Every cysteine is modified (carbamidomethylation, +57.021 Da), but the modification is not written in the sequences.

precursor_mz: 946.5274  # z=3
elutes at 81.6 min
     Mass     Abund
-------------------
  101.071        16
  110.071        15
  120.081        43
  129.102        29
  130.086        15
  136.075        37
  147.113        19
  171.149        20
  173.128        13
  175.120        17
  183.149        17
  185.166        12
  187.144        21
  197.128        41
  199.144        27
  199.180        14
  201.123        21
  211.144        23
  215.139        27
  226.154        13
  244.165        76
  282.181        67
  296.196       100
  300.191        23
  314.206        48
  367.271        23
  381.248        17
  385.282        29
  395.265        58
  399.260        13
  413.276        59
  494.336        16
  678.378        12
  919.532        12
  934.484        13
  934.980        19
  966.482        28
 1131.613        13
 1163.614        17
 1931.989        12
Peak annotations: 296.196: b3-H2O | 244.165: y2 | 282.181: internal-PLA | 413.276: b4 | 395.265: b4-H2O | 314.206: b3 | 197.128: b2-H2O | 136.075: imm(Y) | 385.282: a4 | 129.102: y1-H2O | 966.482: y17(2+) | 215.139: b2 | 199.144: internal-VV | 211.144: internal-PL | 300.191: internal-TVV | 187.144: a2 | 201.123: internal-TV | 171.149: internal-VV-CO | 147.113: y1 | 934.980: y17-CH4SO(2+)+i | 1163.614: y21(2+) | 183.149: internal-PL-CO | 381.248: internal-VPLA | 101.071: imm(Q) | 494.336: b5-H2O | 110.071: imm(H) | 130.086: y1-NH3 | 934.484: y17-CH4SO(2+) | 173.128: internal-TV-CO | 226.154: y2-H2O | 1131.613: y21-CH4SO(2+) | 399.260: internal-TVVV | 678.378: y6 | 919.532: y8
Interpretation: LTVVVPLAIPHM(+15.99)TSENTVLQGYTIPK
Estimated confidence: highly likely
Elemental formula: C129H213N31O38S
Mass error: +6.9 ppm
Explained intensity: 89%
Protein: Cytochrome P450 2U1 (CYP2U1, Q7Z449)
Residues: 413-438
Residues the ladder does not order: L1-T2, P6-I9, P10-V18, L19-Q20, G21-I24

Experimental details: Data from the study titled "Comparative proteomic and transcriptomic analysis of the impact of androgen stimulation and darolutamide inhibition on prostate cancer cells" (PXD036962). Material from Homo sapiens was analysed. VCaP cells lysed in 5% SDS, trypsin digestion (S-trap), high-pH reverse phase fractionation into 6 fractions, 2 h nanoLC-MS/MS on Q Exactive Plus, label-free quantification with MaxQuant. Conditions of this sample: strain: VCaP; material: prostate cancer cell line. Protease: trypsin. Instrument used: Q Exactive Plus. Fragmentation used: HCD.